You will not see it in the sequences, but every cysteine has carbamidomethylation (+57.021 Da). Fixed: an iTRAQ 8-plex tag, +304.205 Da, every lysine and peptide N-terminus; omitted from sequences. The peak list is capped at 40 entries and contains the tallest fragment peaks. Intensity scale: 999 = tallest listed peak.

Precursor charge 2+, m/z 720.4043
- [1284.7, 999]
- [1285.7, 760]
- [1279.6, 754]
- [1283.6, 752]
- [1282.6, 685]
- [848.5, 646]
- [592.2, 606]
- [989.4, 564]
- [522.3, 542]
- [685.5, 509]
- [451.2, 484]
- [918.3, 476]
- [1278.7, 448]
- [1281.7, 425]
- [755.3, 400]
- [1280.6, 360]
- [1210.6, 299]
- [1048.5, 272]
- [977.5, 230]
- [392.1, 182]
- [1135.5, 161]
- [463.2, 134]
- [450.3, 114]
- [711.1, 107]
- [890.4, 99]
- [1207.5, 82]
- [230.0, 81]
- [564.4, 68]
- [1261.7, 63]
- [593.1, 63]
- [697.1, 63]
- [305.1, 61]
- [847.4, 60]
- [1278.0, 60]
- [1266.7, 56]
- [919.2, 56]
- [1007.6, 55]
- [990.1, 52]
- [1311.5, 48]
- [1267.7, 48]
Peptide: SAEYYAK
ID confidence: 99%
Molecular formula: C52[13C]14H102N14[15N]2O19; Calculated monoisotopic mass: 1438.7918 Da; Bond coverage: 6 of 6; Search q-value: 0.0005; Order not shown by the fragments: none
Peak annotations:
392.1: b1
451.2: y1
463.2: b2
522.3: y2
564.4: a3
592.2: b3
593.1: b3 13C
685.5: y3
711.1: precursor-18^2
755.3: b4
848.5: y4
890.4: a5
918.3: b5
919.2: b5 13C
977.5: y5
989.4: b6
1048.5: y6

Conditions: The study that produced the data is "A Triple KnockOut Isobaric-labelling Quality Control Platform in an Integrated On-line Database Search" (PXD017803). The sample derives from Saccharomyces cerevisiae. The peptides result from digestion with trypsin. Fragmentation = CID. Fragment masses are of low resolution, good to about 0.5 m/z.